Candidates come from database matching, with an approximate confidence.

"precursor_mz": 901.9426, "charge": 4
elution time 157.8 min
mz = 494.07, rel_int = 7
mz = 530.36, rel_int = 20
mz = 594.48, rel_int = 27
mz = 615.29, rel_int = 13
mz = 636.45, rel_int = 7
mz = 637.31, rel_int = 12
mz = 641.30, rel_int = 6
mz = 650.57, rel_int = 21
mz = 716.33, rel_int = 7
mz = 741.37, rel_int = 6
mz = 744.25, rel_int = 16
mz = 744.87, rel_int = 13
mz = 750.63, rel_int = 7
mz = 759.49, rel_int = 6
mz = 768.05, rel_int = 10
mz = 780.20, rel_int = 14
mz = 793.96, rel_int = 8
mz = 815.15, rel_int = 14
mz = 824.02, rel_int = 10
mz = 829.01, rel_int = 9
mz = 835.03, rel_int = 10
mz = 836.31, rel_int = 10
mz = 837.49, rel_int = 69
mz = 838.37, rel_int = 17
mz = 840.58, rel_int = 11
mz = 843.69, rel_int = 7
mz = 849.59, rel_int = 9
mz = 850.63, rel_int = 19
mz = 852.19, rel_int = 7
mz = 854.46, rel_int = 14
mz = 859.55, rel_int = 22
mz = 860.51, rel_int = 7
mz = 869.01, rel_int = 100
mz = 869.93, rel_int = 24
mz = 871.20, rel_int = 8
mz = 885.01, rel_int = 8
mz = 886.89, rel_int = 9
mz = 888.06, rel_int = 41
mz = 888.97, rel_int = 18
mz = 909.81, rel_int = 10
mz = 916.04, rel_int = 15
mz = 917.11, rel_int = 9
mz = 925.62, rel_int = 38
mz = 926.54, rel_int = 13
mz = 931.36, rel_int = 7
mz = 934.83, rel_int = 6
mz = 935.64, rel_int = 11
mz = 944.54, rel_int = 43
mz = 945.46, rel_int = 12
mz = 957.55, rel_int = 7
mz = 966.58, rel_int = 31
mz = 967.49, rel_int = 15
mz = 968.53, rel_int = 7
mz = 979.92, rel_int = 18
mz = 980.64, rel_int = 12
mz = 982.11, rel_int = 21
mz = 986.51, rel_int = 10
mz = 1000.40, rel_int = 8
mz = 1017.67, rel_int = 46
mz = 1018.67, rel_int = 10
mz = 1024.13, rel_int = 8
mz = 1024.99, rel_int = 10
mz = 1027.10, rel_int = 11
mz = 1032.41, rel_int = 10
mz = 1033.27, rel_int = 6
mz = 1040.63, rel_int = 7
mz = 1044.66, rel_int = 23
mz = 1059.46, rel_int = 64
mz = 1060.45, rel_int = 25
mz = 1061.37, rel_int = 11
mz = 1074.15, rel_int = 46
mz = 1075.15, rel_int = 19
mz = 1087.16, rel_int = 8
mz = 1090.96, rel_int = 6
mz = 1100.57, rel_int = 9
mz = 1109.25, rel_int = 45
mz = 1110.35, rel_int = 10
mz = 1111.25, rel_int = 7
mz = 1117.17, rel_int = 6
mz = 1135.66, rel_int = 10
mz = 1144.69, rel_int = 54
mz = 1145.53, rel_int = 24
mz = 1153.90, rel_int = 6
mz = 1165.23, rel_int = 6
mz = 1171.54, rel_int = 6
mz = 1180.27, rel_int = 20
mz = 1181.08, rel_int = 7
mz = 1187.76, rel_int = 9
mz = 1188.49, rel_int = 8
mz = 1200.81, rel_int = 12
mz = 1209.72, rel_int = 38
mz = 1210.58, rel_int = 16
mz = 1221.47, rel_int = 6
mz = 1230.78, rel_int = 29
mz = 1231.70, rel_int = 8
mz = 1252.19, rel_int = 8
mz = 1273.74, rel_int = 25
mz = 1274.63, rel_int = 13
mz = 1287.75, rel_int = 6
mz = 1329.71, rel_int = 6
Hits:
#1 HLSEGIMYTLTAAEEALTDANWKPSTQEQLEK - very strong
PTMs: none
Chemical formula: C157H246N40O55S
Monoisotopic mass: 3603.7403 Da
Error: +0.3 ppm
Bonds covered: 15 of 31
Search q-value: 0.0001
Neutral mass: 3603.741 Da
Peak assignments:
594.48 y10++
637.31 b6
759.49 b14++
824.02 b15++
837.49 y14++
859.55 b16++
888.06 y15++
916.04 b17++
931.36 b8
944.54 y16++
966.58 b18++
979.92 y17++
1024.13 b19++
1032.41 b9
1033.27 b9 13C
1044.66 y18++
1059.46 y9
1060.45 y9 13C
1109.25 y19++
1144.69 y20++
1180.27 y21++
1187.76 y10
1209.72 b22++
1230.78 y22++
1273.74 b23++

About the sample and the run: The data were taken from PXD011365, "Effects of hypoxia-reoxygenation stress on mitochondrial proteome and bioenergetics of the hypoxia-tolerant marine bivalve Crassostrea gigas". The sample was taken from Magallana gigas. Sample conditions: material: gill mitochondria; extract: phosphoprotein-enriched mitochondrial proteins. The proteins underwent trypsin digestion. Fragmentation was carried out by CID. Expect fragment mass errors of up to 0.5 m/z.